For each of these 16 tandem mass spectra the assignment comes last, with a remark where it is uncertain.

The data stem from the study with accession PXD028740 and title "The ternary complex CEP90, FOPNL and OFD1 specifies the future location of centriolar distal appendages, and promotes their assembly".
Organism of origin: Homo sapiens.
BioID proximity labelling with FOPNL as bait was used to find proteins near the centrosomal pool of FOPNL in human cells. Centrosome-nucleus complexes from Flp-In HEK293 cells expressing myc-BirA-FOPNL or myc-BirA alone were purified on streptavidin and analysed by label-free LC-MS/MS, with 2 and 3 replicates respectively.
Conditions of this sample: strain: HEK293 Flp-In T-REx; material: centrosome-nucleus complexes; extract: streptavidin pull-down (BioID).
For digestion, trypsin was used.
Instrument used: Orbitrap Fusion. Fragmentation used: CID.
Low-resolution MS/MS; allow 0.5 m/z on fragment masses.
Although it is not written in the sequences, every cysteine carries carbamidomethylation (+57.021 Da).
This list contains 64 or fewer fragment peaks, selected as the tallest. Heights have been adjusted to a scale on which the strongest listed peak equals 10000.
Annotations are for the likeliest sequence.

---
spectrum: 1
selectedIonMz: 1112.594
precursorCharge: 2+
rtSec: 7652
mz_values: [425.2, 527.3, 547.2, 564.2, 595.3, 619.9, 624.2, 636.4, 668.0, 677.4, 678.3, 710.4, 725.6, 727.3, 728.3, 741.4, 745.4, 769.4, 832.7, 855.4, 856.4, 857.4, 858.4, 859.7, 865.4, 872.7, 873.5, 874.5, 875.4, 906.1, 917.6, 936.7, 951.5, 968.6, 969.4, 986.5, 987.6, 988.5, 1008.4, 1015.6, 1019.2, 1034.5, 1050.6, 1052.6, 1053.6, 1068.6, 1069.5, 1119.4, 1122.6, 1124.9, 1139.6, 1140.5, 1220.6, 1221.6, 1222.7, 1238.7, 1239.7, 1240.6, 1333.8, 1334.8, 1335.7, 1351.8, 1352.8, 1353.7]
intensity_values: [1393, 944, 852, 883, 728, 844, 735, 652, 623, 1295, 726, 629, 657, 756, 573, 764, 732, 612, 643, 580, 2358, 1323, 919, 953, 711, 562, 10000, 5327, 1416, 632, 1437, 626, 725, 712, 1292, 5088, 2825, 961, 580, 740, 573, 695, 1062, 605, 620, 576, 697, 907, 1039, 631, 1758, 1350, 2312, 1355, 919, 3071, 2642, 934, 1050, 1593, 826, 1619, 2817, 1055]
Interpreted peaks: 873.5 y8; 874.5 y8 M+1; 986.5 y9; 1238.7 b13; 987.6 y9 M+1; 1239.7 b13 M+1; 856.4 y8-NH3; 1220.6 b13-H2O; 1139.6 b12; 1351.8 b14; 1334.8 b14-NH3; 1140.5 b12 M+1; 857.4 y8-NH3 M+1; 677.4 y6; 969.4 b10 or y9-NH3; 1050.6 b11-H2O; 1333.8 b14-H2O; 1122.6 b12-NH3; 564.2 y5; 547.2 y5-NH3; 1335.7 b14-NH3 M+1; 678.3 y6 M+1; 951.5 b10-H2O; 968.6 y9-H2O; 865.4 b9-NH3; 636.4 b6-NH3; 855.4 y8-H2O
Candidate sequences:
* QILGQLDGGSVAVLPVIDSTNQ 90%
Mods: none | Chemical formula: C96H162N26O34 | Calculated mass: 2223.1747 Da | Intensity explained: 63% | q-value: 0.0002 | Taxon: Escherichia coli | Neutral mass: 2223.173 Da

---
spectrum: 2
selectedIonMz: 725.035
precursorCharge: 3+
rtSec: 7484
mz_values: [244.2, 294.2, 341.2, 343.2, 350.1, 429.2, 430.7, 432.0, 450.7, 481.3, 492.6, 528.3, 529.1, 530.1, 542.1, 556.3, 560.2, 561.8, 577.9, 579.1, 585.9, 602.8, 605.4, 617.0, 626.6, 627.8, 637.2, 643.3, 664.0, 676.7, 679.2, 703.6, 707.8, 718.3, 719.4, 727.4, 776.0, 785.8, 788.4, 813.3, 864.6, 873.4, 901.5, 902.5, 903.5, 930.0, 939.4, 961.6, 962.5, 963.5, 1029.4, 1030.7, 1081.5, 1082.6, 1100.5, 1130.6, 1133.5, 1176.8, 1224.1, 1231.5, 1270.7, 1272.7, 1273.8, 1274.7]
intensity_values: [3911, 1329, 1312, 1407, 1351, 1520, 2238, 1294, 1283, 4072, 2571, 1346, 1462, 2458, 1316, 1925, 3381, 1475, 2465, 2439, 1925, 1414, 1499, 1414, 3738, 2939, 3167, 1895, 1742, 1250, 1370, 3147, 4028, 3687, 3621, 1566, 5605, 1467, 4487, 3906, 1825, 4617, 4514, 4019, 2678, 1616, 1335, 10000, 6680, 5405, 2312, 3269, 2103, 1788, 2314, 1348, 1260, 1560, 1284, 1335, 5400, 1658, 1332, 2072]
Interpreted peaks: 961.6 y9; 962.5 y9 M+1; 901.5 b8; 788.4 b7; 481.3 y9++; 244.2 y2; 560.2 b5; 637.2 y12++; 864.6 b16++ or y8; 1272.7 y12; 1273.8 y12 M+1
Candidate sequences:
* PSPDYPMLPTIPLSAFSDPK 90%
Mods: none | Chemical formula: C101H153N21O30S | Calculated mass: 2172.0813 Da | Intensity explained: 27% | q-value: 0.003 | Taxon: Homo sapiens | Neutral mass: 2172.083 Da

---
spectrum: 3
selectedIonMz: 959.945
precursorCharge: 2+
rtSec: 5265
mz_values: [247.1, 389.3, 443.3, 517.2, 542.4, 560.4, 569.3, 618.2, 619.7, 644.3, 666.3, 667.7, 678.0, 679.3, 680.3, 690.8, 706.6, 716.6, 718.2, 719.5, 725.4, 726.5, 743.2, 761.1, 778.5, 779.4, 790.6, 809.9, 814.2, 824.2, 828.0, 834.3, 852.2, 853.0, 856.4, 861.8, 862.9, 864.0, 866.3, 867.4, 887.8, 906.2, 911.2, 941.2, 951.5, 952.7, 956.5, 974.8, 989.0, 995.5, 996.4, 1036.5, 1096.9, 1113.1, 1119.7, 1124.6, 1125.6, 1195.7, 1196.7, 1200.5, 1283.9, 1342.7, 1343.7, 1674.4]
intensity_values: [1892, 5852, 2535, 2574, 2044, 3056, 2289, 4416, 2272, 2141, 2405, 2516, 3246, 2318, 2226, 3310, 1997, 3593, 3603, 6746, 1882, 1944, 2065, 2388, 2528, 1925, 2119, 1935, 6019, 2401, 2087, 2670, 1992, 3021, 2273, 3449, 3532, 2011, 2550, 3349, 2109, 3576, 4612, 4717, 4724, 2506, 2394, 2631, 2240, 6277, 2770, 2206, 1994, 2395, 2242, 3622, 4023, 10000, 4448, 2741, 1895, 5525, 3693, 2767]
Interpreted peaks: 1195.7 y10; 719.5 y6; 995.5 y8; 389.3 y3; 1342.7 y11; 1196.7 y10 M+1; 618.2 y5; 1343.7 y11 M+1; 1124.6 y9; 560.4 b5-NH3; 996.4 y8 M+1; 1200.5 b10; 517.2 y4; 778.5 b7-NH3; 1036.5 b9-NH3; 828.0 y14-H2O++; 247.1 b2
Candidate sequences:
* FVDNTFAEEFTTQNQK 99%
Mods: none | Chemical formula: C85H123N21O30 | Calculated mass: 1917.8745 Da | Intensity explained: 35% | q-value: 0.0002 | Taxon: Homo sapiens | Neutral mass: 1917.875 Da

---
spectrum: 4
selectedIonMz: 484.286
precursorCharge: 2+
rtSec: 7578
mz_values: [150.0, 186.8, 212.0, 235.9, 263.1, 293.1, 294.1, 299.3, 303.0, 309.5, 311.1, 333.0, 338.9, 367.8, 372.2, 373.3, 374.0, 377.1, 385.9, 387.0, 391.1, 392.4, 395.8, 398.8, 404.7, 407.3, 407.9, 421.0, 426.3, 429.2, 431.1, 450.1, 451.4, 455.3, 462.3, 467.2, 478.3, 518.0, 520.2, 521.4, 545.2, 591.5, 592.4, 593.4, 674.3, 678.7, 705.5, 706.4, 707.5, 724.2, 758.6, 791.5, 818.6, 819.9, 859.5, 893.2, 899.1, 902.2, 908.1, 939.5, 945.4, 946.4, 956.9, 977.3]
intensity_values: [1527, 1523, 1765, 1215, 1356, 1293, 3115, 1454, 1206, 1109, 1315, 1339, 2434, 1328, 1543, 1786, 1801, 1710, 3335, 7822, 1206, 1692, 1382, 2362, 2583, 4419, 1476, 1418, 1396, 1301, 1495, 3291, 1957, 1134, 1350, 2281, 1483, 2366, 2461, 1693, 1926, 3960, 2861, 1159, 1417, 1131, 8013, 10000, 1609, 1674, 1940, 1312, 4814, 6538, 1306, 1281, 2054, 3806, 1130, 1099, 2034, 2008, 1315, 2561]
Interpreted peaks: 705.5 b7; 818.6 b8; 407.3 b4; 591.5 b6; 520.2 b5; 377.1 y3; 150.0 y1; 263.1 y2
Candidate sequences:
* LPPVLANLM 98%
Mods: none | Chemical formula: C45H78N10O11S | Calculated mass: 966.5572 Da | Intensity explained: 19% | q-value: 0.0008 | Taxon: Homo sapiens | Neutral mass: 966.557 Da

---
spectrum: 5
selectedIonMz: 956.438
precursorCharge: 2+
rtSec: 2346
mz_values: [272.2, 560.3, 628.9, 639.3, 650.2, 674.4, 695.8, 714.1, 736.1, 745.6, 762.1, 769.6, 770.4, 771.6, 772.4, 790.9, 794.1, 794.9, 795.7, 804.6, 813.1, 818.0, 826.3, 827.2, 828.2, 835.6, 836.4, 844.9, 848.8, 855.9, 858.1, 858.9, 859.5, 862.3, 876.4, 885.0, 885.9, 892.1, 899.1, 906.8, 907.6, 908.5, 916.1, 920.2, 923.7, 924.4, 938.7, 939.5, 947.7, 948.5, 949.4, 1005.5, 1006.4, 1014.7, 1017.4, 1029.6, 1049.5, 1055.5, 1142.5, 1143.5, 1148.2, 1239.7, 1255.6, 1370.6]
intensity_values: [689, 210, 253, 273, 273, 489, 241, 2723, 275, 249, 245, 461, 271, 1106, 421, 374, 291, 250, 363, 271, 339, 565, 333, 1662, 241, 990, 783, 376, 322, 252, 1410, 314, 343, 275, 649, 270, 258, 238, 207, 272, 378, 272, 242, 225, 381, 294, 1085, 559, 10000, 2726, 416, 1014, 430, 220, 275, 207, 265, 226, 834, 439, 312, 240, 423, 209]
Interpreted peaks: 947.7 precursor-H2O++; 714.1 y13++; 771.6 y14++ or b14++; 1005.5 y9; 835.6 y15++; 1142.5 y10; 272.2 y2; 876.4 y8; 674.4 y6; 1143.5 y10 M+1; 1006.4 y9 M+1; 1255.6 y11; 859.5 y8-NH3; 639.3 b6-H2O; 770.4 b7
Candidate sequences:
* EIQN[+0.9840]GNLHESDSESVPR 60%
* EIQNGN[+0.9840]LHESDSESVPR 35%
Taxon: Homo sapiens | Neutral mass: 1910.861 Da

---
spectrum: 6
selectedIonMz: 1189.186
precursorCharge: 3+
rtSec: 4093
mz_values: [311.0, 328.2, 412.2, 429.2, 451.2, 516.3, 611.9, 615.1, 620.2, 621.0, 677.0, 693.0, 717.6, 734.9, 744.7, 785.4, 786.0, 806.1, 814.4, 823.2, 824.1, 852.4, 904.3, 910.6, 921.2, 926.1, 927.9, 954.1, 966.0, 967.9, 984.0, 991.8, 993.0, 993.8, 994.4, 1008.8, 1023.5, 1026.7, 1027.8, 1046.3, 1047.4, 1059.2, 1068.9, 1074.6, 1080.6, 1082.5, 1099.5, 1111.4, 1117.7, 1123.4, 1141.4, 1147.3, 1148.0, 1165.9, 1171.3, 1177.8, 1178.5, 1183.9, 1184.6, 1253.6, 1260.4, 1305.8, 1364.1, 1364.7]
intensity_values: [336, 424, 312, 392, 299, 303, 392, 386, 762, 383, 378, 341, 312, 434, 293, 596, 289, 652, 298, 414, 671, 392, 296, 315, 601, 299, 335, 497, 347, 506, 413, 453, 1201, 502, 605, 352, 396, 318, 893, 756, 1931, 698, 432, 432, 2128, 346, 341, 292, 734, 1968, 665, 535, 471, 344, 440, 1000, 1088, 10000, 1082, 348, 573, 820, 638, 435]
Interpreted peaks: 1080.6 y31+++; 1027.8 y29+++; 1305.8 y25++; 328.2 b3; 429.2 b4; 910.6 y9-NH3; 516.3 y5; 814.4 y8
Candidate sequences:
* QAQTGPEEDSGSSEEESDSEEEAETLAQVKPSGK 90%
Mods: none | Chemical formula: C142H225N39O68 | Calculated mass: 3564.5347 Da | Intensity explained: 12% | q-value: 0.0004 | Taxon: Homo sapiens | Neutral mass: 3564.536 Da

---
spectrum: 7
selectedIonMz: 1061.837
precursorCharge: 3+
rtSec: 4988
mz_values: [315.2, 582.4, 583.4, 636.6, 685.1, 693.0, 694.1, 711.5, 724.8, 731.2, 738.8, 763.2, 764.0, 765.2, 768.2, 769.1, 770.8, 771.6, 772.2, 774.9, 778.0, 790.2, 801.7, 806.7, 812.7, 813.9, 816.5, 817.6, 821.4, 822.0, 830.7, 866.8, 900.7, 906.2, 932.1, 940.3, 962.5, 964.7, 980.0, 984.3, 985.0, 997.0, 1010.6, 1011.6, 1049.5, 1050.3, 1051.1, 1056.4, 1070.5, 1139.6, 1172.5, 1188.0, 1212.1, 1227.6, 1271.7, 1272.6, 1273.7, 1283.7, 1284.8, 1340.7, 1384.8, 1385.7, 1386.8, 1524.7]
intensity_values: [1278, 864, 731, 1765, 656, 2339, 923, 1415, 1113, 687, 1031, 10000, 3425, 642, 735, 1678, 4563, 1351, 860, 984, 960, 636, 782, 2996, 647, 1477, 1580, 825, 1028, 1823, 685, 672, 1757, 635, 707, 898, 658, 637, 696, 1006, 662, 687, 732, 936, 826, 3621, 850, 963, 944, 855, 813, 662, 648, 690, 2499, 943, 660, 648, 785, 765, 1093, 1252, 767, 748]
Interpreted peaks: 763.2 y16++; 806.7 y17++; 1271.7 b11; 693.0 b12++; 636.6 b11++; 900.7 y19++; 711.5 y7; 315.2 y3; 1384.8 b12; 821.4 b15-H2O++; 1272.6 b11 M+1; 582.4 y6; 1139.6 y11; 1172.5 b10; 1340.7 y14; 1524.7 y16; 1010.6 y10; 830.7 b15++; 1283.7 y13
Candidate sequences:
* LTTQDTEHDMVISTSPSGGSEADIEGPLPAK 90%
Mods: none | Chemical formula: C133H215N35O53S | Calculated mass: 3182.4925 Da | Intensity explained: 40% | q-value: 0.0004 | Taxon: Homo sapiens | Neutral mass: 3182.489 Da

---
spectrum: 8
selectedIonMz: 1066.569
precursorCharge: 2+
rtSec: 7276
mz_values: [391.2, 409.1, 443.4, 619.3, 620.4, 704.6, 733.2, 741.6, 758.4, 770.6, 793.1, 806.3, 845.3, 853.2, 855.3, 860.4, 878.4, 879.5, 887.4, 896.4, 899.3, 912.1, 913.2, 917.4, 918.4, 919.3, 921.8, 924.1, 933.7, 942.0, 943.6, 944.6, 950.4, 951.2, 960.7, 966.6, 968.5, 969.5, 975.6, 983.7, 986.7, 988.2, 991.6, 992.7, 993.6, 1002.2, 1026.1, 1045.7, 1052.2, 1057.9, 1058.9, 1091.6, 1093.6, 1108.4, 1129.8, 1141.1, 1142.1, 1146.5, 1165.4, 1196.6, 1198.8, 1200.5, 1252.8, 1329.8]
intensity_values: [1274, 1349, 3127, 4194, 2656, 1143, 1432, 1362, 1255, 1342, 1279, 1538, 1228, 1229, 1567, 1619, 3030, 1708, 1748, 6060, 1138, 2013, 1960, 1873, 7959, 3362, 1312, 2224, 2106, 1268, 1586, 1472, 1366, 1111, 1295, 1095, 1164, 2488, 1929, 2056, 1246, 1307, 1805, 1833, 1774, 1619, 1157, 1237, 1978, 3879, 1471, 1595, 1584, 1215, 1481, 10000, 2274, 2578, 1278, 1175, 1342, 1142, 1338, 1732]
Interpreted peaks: 1141.1 y11; 619.3 y6; 1057.9 precursor-H2O++; 443.4 b4; 878.4 b8; 1142.1 y11 M+1; 991.6 b9; 879.5 b8 M+1; 733.2 y7; 950.4 y9-NH3; 409.1 y4; 1252.8 b12; 391.2 y4-H2O; 966.6 y18++
Candidate sequences:
* SLIEKPPILSSSFNPITGTM 99%
Mods: none | Chemical formula: C96H158N22O30S | Calculated mass: 2131.1235 Da | Intensity explained: 29% | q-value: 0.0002 | Taxon: Homo sapiens | Neutral mass: 2131.123 Da

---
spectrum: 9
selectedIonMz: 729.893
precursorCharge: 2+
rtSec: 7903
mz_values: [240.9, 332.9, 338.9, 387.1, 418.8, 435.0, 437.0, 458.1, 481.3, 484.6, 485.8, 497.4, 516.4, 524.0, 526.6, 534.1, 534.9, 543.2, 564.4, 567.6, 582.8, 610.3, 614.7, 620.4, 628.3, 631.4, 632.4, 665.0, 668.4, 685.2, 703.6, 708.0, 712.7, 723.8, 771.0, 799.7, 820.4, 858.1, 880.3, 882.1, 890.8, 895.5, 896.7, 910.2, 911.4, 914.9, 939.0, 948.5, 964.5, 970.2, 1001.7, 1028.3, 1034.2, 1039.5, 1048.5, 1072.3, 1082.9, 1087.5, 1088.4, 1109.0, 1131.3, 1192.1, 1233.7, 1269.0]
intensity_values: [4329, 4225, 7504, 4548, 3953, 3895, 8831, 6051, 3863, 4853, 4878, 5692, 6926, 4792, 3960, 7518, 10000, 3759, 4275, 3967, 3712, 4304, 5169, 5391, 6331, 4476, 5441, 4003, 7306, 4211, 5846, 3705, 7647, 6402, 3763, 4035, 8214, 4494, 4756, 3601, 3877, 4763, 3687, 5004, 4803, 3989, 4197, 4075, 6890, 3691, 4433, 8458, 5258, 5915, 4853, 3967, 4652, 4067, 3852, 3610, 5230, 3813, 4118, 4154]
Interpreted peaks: no assignments
Candidate sequences: no peptide assigned
Neutral mass: 1457.771 Da

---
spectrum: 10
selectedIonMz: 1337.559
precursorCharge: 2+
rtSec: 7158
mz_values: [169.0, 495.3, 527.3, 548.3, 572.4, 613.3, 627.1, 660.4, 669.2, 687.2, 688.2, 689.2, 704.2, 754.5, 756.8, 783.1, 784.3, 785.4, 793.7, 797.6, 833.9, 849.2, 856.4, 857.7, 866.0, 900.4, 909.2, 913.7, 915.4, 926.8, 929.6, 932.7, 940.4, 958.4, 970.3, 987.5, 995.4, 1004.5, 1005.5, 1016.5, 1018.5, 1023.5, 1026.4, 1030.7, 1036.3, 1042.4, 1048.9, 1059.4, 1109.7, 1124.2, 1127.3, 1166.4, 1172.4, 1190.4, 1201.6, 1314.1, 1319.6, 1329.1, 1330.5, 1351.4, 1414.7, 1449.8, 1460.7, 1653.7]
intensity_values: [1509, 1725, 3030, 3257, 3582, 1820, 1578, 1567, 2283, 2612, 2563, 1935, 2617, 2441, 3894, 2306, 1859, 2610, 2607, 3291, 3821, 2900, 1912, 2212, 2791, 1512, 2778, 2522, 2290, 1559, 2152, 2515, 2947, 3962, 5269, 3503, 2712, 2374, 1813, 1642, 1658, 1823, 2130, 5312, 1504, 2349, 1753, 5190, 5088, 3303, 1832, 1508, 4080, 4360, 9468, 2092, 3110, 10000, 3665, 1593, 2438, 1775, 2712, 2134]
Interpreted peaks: 970.3 b9-NH3; 1190.4 y9; 572.4 b6; 987.5 b9; 548.3 y4; 1319.6 y10; 687.2 b7; 1004.5 y8; 929.6 y7-H2O; 1653.7 b15-NH3; 856.4 b8-NH3; 1005.5 y8 M+1
Candidate sequences:
* SADPNSDWNAPAEEWGNWVDEER 85%
* other 15%
Mods: none | Chemical formula: C115H156N32O43 | Calculated mass: 2673.1004 Da | Intensity explained: 20% | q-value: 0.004 | Taxon: Homo sapiens | Neutral mass: 2673.103 Da

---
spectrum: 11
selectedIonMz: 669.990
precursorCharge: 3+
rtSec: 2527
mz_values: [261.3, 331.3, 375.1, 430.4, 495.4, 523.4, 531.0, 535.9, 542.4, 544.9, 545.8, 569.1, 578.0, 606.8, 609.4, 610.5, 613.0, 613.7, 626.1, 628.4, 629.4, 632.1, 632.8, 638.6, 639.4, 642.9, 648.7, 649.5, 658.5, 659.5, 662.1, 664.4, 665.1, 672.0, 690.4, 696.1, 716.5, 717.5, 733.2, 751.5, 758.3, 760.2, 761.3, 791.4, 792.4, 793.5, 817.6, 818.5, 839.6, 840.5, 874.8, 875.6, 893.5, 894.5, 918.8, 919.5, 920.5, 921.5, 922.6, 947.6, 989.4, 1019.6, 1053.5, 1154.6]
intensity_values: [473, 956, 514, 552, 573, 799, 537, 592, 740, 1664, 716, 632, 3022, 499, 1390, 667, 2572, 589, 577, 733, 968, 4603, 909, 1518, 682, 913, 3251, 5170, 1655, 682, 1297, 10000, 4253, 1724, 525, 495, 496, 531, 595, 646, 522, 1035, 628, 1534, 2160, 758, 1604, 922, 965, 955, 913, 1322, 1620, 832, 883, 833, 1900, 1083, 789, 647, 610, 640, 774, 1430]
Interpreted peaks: 664.4 precursor-H2O+++; 632.1 y17+++; 613.0 y16+++; 920.5 y8; 544.9 b10++; 817.6 y14++; 791.4 y7; 638.6 y11++; 609.4 b11++; 921.5 y8 M+1; 760.2 y13++; 629.4 y11-H2O++; 839.6 b15++; 331.3 y3; 874.8 y15++; 918.8 y16++; 1019.6 y9; 989.4 b9; 733.2 b7; 495.4 b9++; 430.4 y4; 690.4 y6; 375.1 b4; 716.5 b13++; 696.1 y12++
Candidate sequences:
* N[+0.9840]GSDDQDKKVETLM[+15.9949]VPSK 60%
* NGSDDQ[+0.9840]DKKVETLM[+15.9949]VPSK 15%
* other 25%
Neutral mass: 2006.948 Da

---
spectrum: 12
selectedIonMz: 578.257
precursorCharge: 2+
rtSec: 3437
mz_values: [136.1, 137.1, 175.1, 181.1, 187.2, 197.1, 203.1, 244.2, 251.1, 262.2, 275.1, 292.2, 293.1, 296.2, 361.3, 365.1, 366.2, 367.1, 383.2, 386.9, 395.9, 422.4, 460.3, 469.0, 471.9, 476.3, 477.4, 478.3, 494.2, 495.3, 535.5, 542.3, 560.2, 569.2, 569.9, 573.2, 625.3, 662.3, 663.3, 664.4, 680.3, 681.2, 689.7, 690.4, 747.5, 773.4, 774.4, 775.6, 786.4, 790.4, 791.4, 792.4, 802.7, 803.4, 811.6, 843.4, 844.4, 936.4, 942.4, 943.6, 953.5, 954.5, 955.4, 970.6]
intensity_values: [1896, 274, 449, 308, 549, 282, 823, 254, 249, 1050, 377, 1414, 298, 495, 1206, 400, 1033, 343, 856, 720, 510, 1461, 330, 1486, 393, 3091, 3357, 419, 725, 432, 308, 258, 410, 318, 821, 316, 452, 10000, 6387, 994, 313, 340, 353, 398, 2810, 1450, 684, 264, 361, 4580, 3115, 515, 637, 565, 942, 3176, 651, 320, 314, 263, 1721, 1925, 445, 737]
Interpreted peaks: 662.3 y5; 790.4 y6; 477.4 y7++; 476.3 y4; 136.1 imm(Y); 953.5 y7; 773.4 y6-NH3; 361.3 y3; 262.2 y2; 366.2 b3; 203.1 b2; 494.2 b4; 774.4 y6-NH3 M+1; 367.1 b3 M+1; 936.4 y7-NH3; 680.3 b5; 244.2 y2-H2O
Candidate sequences:
* SDYQWDVSR 99%
Mods: none | Chemical formula: C50H70N14O18 | Calculated mass: 1154.4993 Da | Intensity explained: 45% | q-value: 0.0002 | Taxon: Homo sapiens | Neutral mass: 1154.499 Da

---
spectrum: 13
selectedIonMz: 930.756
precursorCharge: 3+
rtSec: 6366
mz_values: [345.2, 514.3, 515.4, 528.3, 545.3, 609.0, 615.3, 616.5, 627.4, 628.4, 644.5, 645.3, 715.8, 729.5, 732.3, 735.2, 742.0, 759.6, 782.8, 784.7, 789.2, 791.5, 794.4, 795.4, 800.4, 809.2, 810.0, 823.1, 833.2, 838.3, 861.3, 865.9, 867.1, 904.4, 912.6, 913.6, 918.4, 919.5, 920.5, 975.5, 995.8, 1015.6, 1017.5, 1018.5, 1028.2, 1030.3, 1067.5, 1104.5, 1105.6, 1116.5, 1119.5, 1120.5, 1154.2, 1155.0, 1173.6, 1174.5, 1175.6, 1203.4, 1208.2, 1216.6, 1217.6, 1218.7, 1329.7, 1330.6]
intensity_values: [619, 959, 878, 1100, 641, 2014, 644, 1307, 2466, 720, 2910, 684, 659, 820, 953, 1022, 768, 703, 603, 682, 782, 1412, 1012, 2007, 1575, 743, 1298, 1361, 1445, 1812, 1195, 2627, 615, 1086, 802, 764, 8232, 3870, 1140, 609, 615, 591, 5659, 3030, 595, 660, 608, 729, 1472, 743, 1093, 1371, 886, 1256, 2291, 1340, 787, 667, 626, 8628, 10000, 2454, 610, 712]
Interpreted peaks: 918.4 y9; 1017.5 y10; 919.5 y9 M+1; 1018.5 y10 M+1; 1173.6 y12; 838.3 b17++; 800.4 b16-H2O++; 1120.5 y22-H2O++; 1174.5 y12 M+1; 861.3 y8; 904.4 b9; 794.4 y16++; 732.3 y7; 1116.5 y11; 1104.5 b11; 345.2 b4; 1329.7 y14; 975.5 b10
Candidate sequences:
* SAADSTEELAEVEEGVGVVGEDNDAAAR 99%
Mods: none | Chemical formula: C112H180N32O51 | Calculated mass: 2789.2475 Da | Intensity explained: 36% | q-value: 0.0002 | Taxon: Homo sapiens | Neutral mass: 2789.246 Da

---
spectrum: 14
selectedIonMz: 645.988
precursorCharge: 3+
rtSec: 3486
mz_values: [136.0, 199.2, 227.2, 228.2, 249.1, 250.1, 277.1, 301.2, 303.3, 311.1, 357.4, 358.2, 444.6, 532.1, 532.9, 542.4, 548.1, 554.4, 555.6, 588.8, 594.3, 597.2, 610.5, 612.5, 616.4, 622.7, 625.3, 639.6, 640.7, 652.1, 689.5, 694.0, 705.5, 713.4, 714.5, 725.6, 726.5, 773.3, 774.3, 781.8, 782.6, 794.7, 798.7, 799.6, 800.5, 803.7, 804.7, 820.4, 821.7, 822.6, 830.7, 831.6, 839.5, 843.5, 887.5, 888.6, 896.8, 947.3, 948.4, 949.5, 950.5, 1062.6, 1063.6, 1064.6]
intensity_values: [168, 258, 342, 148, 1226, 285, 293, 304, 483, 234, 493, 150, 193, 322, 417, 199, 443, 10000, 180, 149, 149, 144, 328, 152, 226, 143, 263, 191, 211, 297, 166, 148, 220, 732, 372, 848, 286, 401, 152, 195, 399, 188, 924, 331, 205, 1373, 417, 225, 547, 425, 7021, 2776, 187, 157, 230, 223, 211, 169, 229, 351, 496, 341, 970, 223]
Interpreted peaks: 554.4 y15+++; 830.7 y15++; 249.1 a2; 725.6 y13++; 713.4 y6; 303.3 y2; 714.5 y6 M+1; 277.1 b2; 887.5 y8
Candidate sequences:
* YIPLM[+15.9949]DNADSSPVVDKR 99%
Mods: oxidation on M5 | Chemical formula: C83H134N22O29S | Calculated mass: 1934.9408 Da | Intensity explained: 52% | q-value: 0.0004 | Taxon: Homo sapiens | Neutral mass: 1934.942 Da

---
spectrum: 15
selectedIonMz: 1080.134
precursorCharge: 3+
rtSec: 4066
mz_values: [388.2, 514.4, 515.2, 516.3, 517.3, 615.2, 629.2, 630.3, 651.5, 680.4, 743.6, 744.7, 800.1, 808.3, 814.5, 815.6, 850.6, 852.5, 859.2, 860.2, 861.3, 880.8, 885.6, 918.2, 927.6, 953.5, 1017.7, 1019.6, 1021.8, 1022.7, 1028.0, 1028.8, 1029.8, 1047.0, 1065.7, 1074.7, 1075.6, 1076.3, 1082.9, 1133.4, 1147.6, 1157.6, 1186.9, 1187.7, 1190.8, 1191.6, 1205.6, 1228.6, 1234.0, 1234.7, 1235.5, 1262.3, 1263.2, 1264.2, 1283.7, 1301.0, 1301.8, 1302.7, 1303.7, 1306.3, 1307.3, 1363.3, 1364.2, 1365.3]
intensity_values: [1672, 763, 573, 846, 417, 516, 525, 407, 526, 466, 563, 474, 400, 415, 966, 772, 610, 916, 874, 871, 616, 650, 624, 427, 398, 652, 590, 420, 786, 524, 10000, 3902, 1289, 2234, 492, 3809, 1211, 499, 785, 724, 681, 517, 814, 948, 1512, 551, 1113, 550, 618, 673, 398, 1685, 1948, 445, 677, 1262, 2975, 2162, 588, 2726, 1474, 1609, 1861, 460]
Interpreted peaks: 1262.3 y24++; 388.2 y4; 1363.3 y26++; 1205.6 b12; 814.5 y8; 516.3 y5; 514.4 b5; 1017.7 y19++; 743.6 y7; 1228.6 y12; 629.2 b6; 1157.6 y11; 927.6 y9
Candidate sequences:
* TGPEEDSGSSEEESDSEEEAETLAQVKPSGK 99%
Mods: none | Chemical formula: C129H204N34O63 | Calculated mass: 3237.3804 Da | Intensity explained: 16% | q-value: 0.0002 | Taxon: Homo sapiens | Neutral mass: 3237.380 Da

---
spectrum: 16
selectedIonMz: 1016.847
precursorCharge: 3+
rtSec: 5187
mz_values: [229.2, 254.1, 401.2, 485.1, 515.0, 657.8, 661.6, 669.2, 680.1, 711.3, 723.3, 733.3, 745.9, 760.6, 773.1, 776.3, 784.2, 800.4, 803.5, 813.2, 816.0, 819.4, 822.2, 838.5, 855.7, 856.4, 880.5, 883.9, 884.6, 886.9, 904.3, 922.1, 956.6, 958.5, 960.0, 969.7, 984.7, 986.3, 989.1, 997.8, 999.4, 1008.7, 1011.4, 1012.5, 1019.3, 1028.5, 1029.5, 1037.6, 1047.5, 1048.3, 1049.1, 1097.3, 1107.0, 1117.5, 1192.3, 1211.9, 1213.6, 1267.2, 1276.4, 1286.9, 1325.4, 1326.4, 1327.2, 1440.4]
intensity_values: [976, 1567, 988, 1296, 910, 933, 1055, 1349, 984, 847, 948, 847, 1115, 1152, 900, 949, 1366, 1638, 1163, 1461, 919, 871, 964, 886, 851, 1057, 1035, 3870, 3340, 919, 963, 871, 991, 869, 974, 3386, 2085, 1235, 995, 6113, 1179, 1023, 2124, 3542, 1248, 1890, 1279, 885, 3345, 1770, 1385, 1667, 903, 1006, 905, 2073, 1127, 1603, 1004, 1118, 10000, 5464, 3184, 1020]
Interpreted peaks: 997.8 y19++; 883.9 y25+++; 1047.5 y20++; 1211.9 y23++; 1028.5 y10; 254.1 b3-H2O; 1029.5 y10 M+1; 803.5 y8; 856.4 y16++; 661.6 y6; 1276.4 y24++; 956.6 b9; 401.2 b4; 515.0 y10++
Candidate sequences:
* ATVEPETEVVGPELPDDLEPQAAPTSTKK 80%
* other 20%
Neutral mass: 3047.519 Da